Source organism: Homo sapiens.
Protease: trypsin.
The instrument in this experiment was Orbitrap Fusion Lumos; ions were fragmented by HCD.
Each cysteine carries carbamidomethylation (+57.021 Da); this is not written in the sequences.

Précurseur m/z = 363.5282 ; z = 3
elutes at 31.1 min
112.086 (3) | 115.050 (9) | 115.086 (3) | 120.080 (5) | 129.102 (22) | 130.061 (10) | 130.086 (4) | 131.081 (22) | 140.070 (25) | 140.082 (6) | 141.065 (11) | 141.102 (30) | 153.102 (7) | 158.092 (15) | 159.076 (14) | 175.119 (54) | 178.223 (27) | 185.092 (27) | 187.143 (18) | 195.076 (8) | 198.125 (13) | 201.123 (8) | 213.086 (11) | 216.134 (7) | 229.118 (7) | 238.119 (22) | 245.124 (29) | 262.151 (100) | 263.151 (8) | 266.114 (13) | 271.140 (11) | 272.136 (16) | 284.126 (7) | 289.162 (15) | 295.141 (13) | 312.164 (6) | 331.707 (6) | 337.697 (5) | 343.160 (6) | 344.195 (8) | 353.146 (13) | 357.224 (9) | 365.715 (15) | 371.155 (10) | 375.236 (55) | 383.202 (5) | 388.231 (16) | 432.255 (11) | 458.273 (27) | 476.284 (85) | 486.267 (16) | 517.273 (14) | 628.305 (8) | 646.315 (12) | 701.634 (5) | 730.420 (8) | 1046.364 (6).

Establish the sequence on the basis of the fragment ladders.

At charge 3+, a precursor m/z of 363.5282 gives a neutral mass of 1087.563 Da.

For the y series, read from the C-terminus and start from water plus a proton (19.018):
y1 175.119: +156.101 = R
y2 289.162: +114.043 = N
y3 388.231: +99.069 = V
y4 517.273: +129.042 = E
y5 646.315: +129.042 = E
Last y -> MH+ (whole peptide): 442.26 = residues left unassigned

Partial sequence: [442.26 Da]EEVNR.

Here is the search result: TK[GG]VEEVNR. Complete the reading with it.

442.26 Da is TK[GG]V, whose residues add up to 442.254.
The whole peptide comes to 1087.562 Da, against 1087.563 measured.

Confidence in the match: 0.99
Labelled peaks: 175.12 (y1), 272.14 (y2-NH3), 388.23 (y3), 289.16 (y2), 158.09 (y1-NH3), 517.27 (y4), 646.32 (y5), 344.20 (b2), 628.31 (y5-H2O), 112.09 (imm R-NH3)